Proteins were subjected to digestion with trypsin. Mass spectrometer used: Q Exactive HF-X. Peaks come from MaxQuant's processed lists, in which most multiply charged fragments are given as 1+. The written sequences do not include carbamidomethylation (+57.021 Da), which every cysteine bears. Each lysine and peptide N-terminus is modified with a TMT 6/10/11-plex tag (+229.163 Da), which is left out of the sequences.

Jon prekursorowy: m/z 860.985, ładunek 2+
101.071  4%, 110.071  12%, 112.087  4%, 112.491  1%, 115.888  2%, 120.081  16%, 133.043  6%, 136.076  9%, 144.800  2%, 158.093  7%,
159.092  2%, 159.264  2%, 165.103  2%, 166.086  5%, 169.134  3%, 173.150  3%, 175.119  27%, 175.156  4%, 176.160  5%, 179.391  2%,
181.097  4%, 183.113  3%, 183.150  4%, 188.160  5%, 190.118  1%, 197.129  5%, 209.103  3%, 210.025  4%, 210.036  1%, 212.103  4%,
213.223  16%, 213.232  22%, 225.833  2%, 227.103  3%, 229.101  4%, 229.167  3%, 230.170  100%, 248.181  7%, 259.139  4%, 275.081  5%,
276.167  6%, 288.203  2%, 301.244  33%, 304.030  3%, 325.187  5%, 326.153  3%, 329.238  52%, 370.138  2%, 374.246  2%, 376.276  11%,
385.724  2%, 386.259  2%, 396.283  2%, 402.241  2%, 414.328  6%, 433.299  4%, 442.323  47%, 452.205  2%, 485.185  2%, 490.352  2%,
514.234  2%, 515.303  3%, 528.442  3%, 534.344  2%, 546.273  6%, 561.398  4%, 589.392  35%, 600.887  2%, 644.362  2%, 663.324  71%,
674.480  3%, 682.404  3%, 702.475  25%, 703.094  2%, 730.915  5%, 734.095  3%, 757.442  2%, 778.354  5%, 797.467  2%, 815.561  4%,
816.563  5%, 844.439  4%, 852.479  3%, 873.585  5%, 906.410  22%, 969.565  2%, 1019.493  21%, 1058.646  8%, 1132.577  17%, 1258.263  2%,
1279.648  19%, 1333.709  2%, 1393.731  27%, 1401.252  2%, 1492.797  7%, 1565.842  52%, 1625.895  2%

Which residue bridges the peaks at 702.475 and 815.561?
The distance between the peaks is 113.086, which fits the residue mass of leucine or isoleucine (L/I), 113.084.

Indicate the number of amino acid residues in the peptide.
14 residues long.

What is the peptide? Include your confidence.
VLFLLGADGGCITR [confident, 99%]

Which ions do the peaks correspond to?
112.087 is imm R-NH3 | 120.081 is imm F | 133.043 is imm C(cam) | 158.093 is y1-NH3 | 175.119 is y1 | 230.170 is cleaved tag | 259.139 is y2-NH3 | 275.081 is GGC internal | 276.167 is y2 | 301.244 is a1 | 329.238 is b1 | 374.246 is LFL internal | 414.328 is a2 | 442.323 is b2 | 561.398 is a3 | 589.392 is b3 | 663.324 is y6 | 674.480 is a4 | 702.475 is b4 | 778.354 is y7 | 815.561 is b5 | 852.479 is parent-NH3 2+ | 906.410 is y9 | 1019.493 is y10 | 1058.646 is b8 | 1132.577 is y11 | 1279.648 is y12

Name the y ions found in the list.
y1, y2, y6, y7, y9, y10, y11 and y12.

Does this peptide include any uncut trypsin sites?
No missed sites.

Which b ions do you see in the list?
b1, b2, b3, b4, b5 and b8.